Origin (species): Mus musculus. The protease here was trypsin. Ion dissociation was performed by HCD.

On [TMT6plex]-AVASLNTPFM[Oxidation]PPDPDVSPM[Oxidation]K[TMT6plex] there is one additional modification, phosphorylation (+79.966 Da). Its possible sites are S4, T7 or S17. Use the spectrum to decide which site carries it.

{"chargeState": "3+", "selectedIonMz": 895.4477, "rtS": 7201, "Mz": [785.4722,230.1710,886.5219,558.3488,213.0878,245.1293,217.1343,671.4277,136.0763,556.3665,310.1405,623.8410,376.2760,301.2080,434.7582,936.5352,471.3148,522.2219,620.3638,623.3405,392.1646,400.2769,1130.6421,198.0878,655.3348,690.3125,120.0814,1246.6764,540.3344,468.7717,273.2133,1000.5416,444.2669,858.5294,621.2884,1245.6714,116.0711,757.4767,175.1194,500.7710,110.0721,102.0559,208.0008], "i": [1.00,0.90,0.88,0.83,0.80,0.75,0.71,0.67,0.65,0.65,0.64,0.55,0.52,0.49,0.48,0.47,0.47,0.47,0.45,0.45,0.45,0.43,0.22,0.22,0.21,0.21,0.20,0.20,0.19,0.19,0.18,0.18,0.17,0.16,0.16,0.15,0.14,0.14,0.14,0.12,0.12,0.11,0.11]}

Localized to S17: [TMT6plex]-AVASLNTPFM[Oxidation]PPDPDVS[Phospho]PM[Oxidation]K[TMT6plex]. S17 accounts for b7 at 886.5219 and b9 at 1130.6421, which T7 cannot do. The evidence from b4 at 558.3488, b6 at 785.4722 and b7 at 886.5219 fits S17 and not S4.

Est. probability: 99%
Ion assignments: {"y1": 376.28, "y3": 620.36, "b1": 301.21, "b2": 400.28, "b3": 471.31, "b4": 558.35, "b5": 671.43, "b6": 785.47, "b7": 886.52, "b9": 1130.64, "y3-CH4SO": 556.37, "y7-H3PO4": 1000.54, "y7-H3PO4^2": 500.77, "y10-H3PO4^2": 655.33, "b4-H2O": 540.33, "a1": 273.21, "a6": 757.48, "a7": 858.53, "internal-PD": 213.09, "internal-PF-CO": 217.13, "internal-PF": 245.13, "internal-PPD": 310.14, "internal-PFM[Oxidation]": 392.16, "internal-PPDPD": 522.22, "internal-PPDPDV": 621.29, "immonium F": 120.08, "cleaved tag": 230.17}